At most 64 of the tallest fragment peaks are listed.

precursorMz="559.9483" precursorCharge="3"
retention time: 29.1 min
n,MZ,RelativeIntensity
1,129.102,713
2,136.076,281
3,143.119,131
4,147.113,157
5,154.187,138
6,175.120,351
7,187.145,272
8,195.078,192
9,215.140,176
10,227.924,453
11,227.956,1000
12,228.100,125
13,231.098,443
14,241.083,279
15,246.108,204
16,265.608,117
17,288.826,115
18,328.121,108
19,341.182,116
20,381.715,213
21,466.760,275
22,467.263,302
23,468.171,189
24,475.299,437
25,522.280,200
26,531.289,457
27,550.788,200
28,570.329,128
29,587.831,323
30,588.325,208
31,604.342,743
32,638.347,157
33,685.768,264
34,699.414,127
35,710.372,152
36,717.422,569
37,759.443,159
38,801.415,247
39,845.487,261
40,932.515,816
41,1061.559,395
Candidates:
1) EESGTLESQLEATKR (prob. 0.99)
Modifications: none; Calculated monoisotopic mass: 1676.8217 Da; Precursor mass error: +0.8 ppm; Backbone bonds with an ion: 10 of 14; Termini: one end was not made by the enzyme
Peak assignments: 932.515 -> y8+, 604.342 -> y5+, 717.422 -> y6+, 531.289 -> y9++, 231.098 -> a2+, 475.299 -> y4+, 1061.559 -> y9+, 175.120 -> y1+, 587.831 -> y10++, 467.263 -> y8++ iso1, 241.083 -> b2-H2O+, 466.760 -> y8++, 187.145 -> int. TL-CO, 845.487 -> y7+, 246.108 -> int. SGT, 522.280 -> y9-H2O++, 215.140 -> int. TL, 638.347 -> y11++, 710.372 -> y13++, 699.414 -> y6-H2O+, 228.100 -> int. SGT-H2O

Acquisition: The study's record names Mus musculus and Heterocephalus glaber. Recorded for this sample: extract: in-gel tryptic digest. Protease used: trypsin. Fragmentation was carried out by HCD, with Orbitrap Exploris 480 as the instrument.